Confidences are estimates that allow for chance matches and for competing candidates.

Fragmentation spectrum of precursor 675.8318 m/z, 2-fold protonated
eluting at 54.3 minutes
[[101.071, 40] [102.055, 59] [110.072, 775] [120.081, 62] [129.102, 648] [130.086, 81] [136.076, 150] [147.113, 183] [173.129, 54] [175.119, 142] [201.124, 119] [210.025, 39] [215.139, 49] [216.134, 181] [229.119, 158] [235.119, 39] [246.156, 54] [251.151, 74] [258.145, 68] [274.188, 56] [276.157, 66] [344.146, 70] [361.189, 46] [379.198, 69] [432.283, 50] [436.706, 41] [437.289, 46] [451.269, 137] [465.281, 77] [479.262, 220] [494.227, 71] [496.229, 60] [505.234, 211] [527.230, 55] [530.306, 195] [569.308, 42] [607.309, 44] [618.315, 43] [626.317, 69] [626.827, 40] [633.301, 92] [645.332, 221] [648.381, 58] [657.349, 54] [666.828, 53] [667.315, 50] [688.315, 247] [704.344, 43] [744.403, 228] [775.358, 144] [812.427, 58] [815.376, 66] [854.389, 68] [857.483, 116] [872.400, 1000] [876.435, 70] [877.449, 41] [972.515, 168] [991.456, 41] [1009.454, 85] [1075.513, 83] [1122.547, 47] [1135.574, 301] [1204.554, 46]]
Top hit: DLLHPSPEE[Carbamidomethyl]EK
How sure: about even
Competing matches: DLLHPSPE[Carbamidomethyl]EEK, less likely
Measured neutral mass: 1349.649 Da
Peaks accounted for (best match):
[[101.071, 40][unassigned] [102.055, 59][E immonium] [110.072, 775][H immonium] [120.081, 62][unassigned] [129.102, 648][y1-H2O] [130.086, 81][y1-NH3] [136.076, 150][unassigned] [147.113, 183][y1] [173.129, 54][unassigned] [175.119, 142][unassigned] [201.124, 119][a2] [210.025, 39][unassigned] [215.139, 49][unassigned] [216.134, 181][unassigned] [229.119, 158][b2] [235.119, 39][int. HP] [246.156, 54][unassigned] [251.151, 74][int. LH] [258.145, 68][y2-H2O] [274.188, 56][unassigned] [276.157, 66][y2] [344.146, 70][unassigned] [361.189, 46][unassigned] [379.198, 69][unassigned] [432.283, 50][unassigned] [436.706, 41][y7 2+] [437.289, 46][unassigned] [451.269, 137][a4] [465.281, 77][unassigned] [479.262, 220][b4] [494.227, 71][unassigned] [496.229, 60][y8-H2O 2+] [505.234, 211][y8 2+] [527.230, 55][unassigned] [530.306, 195][unassigned] [569.308, 42][unassigned] [607.309, 44][unassigned] [618.315, 43][y10 2+] [626.317, 69][unassigned] [626.827, 40][unassigned] [633.301, 92][unassigned] [645.332, 221][b6-H2O] [648.381, 58][unassigned] [657.349, 54][unassigned] [666.828, 53][precursor-H2O 2+] [667.315, 50][precursor-NH3 2+] [688.315, 247][y5] [704.344, 43][unassigned] [744.403, 228][unassigned] [775.358, 144][y6] [812.427, 58][unassigned] [815.376, 66][unassigned] [854.389, 68][y7-H2O] [857.483, 116][unassigned] [872.400, 1000][y7] [876.435, 70][unassigned] [877.449, 41][unassigned] [972.515, 168][unassigned] [991.456, 41][y8-H2O] [1009.454, 85][y8] [1075.513, 83][b9] [1122.547, 47][y9] [1135.574, 301][unassigned] [1204.554, 46][b10]]

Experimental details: The sample was prepared from Homo sapiens. Peptides were generated by digestion with trypsin. Spectra from Q Exactive HF, fragmentation method HCD.